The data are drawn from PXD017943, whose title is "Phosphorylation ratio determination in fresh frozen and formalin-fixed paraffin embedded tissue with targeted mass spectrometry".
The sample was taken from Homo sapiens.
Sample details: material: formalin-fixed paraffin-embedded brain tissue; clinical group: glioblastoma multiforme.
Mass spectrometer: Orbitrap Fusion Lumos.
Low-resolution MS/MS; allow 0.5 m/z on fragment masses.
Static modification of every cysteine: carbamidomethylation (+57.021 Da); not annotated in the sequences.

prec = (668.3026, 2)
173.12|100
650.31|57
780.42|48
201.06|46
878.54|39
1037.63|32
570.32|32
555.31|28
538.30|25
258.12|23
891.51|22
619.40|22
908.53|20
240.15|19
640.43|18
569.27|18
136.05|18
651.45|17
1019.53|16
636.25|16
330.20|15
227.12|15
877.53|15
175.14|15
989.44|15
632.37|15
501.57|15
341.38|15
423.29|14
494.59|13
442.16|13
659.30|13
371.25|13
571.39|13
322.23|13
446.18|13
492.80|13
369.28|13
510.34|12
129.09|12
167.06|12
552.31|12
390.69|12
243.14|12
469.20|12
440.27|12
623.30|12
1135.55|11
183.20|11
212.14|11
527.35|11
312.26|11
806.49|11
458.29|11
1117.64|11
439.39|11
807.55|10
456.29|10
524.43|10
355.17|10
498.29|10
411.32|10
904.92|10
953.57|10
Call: SLEQIES(ph)FFR
Certainty: secure, 99%
Modifications: phosphorylation on S7
Calculated mass: 1334.5908 Da
Mass error: -0.1 ppm
Backbone bonds with an ion: 7 of 9
Protein's organism: Homo sapiens
Neutral mass: 1334.591 Da
Order not fixed by the main ion series: S1-L2, I5-E6
Annotated peaks: a2 at 173.12, y1 at 175.14, b2-18 at 183.20, b2 at 201.06, b3-18 at 312.26, y2 at 322.23, b3 at 330.20, b4-18 at 440.27, b4 at 458.29, y3 at 469.20, y4-98 at 538.30, precursor-98^2+ at 619.40, y4 at 636.25, precursor-18^2+ at 659.30, y6-98 at 780.42, y6 at 878.54, y7-98 at 908.53, y7-17 at 989.44, y8-98 at 1037.63, y8 at 1135.55